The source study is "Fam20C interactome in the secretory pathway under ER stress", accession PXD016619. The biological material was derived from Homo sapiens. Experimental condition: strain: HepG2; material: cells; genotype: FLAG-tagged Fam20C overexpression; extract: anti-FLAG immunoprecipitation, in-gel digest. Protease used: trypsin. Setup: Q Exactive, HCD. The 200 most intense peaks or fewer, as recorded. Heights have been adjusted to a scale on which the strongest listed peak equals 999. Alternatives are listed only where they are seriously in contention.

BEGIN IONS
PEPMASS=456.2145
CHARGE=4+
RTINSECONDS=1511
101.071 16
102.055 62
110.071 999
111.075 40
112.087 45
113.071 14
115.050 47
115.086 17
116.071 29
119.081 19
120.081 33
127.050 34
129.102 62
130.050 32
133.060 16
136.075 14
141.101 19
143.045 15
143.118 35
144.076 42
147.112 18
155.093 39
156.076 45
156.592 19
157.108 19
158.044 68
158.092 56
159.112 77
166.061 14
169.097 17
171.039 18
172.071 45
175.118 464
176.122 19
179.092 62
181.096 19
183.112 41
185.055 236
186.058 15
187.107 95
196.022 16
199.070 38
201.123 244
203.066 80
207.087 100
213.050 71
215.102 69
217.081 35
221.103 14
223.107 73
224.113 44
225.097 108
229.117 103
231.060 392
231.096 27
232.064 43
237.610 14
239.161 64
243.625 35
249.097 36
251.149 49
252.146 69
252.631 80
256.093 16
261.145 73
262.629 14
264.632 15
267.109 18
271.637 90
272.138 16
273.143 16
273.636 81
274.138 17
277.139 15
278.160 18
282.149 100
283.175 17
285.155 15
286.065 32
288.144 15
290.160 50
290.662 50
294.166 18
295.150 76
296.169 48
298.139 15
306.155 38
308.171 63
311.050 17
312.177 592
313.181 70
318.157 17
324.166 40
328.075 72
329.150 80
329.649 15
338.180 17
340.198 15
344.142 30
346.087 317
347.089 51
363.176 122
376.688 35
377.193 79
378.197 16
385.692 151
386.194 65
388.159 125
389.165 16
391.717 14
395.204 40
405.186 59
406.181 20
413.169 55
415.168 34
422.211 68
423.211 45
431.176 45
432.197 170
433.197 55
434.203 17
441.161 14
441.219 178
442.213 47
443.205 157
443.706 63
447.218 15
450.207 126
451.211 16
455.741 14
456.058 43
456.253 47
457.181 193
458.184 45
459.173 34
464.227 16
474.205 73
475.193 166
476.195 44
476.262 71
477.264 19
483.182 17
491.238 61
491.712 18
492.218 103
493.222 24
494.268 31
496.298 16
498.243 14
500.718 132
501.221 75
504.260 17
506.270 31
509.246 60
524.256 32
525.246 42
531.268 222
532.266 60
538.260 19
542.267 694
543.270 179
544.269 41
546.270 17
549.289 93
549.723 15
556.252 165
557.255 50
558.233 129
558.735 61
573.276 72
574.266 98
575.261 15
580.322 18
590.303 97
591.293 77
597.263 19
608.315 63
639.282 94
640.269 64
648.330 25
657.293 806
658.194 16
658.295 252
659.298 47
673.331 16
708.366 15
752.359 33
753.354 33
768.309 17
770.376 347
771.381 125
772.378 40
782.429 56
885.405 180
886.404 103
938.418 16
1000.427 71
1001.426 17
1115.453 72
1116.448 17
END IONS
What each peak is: 102.055 [E immonium], 110.071 [H immonium], 111.075 [H immonium M+1], 112.087 [R-NH3 immonium], 144.076 [a2], 156.592 [y2++], 157.108 [y1-H2O], 158.092 [y1-NH3], 159.112 [internal SV-CO], 169.097 [internal SV-H2O], 172.071 [b2], 175.118 [y1], 176.122 [y1 M+1], 187.107 [internal SV], 199.070 [internal DT-H2O], 201.123 [internal DL-CO], 203.066 [internal DD-CO], 207.087 [internal HS-H2O], 215.102 [internal VD], 217.081 [internal DT], 225.097 [internal HS], 229.117 [internal DL], 231.060 [internal DD], 231.096 [internal TE], 232.064 [internal DD M+1], 249.097 [internal EH-H2O], 251.149 [internal LH], 262.629 [y4-H2O++], 267.109 [internal EH], 271.637 [y4++], 272.138 [y4++ M+1], 285.155 [b3], 294.166 [y2-H2O], 295.150 [y2-NH3], 306.155 [internal HSV-H2O], 308.171 [internal GLH], 312.177 [y2], 313.181 [y2 M+1], 324.166 [internal HSV], 329.150 [y5++], 329.649 [y5++ M+1], 338.180 [internal LHS], 344.142 [internal DDL], 346.087 [internal DDD], 347.089 [internal DDD M+1], 376.688 [y6-H2O++], 385.692 [y6++], 386.194 [y6++ M+1], 395.204 [internal GLHS], 405.186 [b4-NH3], 422.211 [b4], 423.211 [y3-H2O], 441.219 [y3], 443.205 [y7++], 443.706 [y7++ M+1], 459.173 [internal DDDL], 483.182 [internal DTEH], 491.238 [b5-H2O], 491.712 [y8-H2O++], 492.218 [b5-NH3], 493.222 [b5-NH3 M+1], 500.718 [y8++], 501.221 [y8++ M+1], 509.246 [b5], 524.256 [y4-H2O], 542.267 [y4], 543.270 [y4 M+1], 544.269 [y4 M+2], 549.723 [y9-NH3++], 558.233 [y9++], 558.735 [y9++ M+1], 574.266 [b11-H2O++], 580.322 [a6], 590.303 [b6-H2O], 591.293 [b6-NH3], 608.315 [b6], 639.282 [y5-H2O], 640.269 [y5-NH3], 657.293 [y5], 658.295 [y5 M+1], 659.298 [y5 M+2], 752.359 [y6-H2O], 753.354 [y6-NH3], 770.376 [y6], 771.381 [y6 M+1], 772.378 [y6 M+2], 885.405 [y7], 886.404 [y7 M+1], 1000.427 [y8], 1001.426 [y8 M+1], 1115.453 [y9], 1116.448 [y9 M+1]
Peptide candidates:
1. NGLHSVVDDDLDTEHR | 99%
Calculated mass: 1820.8289 Da
Explained intensity: 67%
Backbone bonds with an ion: 14 of 15
Protein match: Extracellular serine/threonine protein kinase FAM20C (FAM20C, Q8IXL6)
Residues: 564-579
Protein's organism: Homo sapiens
Measured neutral mass: 1820.829 Da